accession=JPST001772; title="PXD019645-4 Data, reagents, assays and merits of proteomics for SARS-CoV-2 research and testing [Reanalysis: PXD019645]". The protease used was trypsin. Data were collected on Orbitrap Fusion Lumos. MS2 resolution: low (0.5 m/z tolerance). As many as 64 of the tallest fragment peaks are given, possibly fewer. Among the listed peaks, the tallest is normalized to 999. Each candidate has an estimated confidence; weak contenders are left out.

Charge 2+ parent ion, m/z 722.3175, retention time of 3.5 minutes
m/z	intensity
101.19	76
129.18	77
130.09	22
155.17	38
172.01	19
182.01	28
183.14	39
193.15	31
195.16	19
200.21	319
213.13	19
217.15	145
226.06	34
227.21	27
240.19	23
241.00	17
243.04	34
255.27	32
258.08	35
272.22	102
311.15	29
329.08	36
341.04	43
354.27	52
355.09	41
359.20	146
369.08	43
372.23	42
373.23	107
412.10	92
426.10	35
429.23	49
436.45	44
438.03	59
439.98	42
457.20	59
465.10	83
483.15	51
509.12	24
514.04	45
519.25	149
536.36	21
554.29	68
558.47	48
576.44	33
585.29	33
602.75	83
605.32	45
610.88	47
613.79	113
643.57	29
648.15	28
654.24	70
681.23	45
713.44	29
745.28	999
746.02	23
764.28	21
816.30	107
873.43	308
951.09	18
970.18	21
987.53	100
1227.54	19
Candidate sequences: {"GAAQENGAPEC(+57.02)SPR": "almost certain"}
Monoisotopic mass: 1442.6208 Da | Precursor error: -0.3 ppm | Matched intensity: 60%
Assigned peaks:
101.19	76	a2+
129.18	77	b2+
130.09	22	n/a
155.17	38	n/a
172.01	19	n/a
182.01	28	n/a
183.14	39	b3-NH3+
193.15	31	n/a
195.16	19	n/a
200.21	319	b3+
213.13	19	n/a
217.15	145	n/a
226.06	34	n/a
227.21	27	n/a
240.19	23	n/a
241.00	17	n/a
243.04	34	n/a
255.27	32	n/a
258.08	35	n/a
272.22	102	y2+
311.15	29	b4-NH3+
329.08	36	n/a
341.04	43	n/a
354.27	52	n/a
355.09	41	n/a
359.20	146	y3+
369.08	43	n/a
372.23	42	n/a
373.23	107	n/a
412.10	92	n/a
426.10	35	n/a
429.23	49	a5+
436.45	44	n/a
438.03	59	n/a
439.98	42	n/a
457.20	59	b5+
465.10	83	n/a
483.15	51	n/a
509.12	24	n/a
514.04	45	n/a
519.25	149	y4+
536.36	21	n/a
554.29	68	b6-NH3+
558.47	48	n/a
576.44	33	n/a
585.29	33	n/a
602.75	83	n/a
605.32	45	n/a
610.88	47	n/a
613.79	113	y11-H2O++
643.57	29	n/a
648.15	28	n/a
654.24	70	n/a
681.23	45	b8-H2O+
713.44	29	precursor-H2O++
745.28	999	y6+
746.02	23	n/a
764.28	21	n/a
816.30	107	y7+
873.43	308	y8+
951.09	18	n/a
970.18	21	n/a
987.53	100	y9+
1227.54	19	y11-NH3+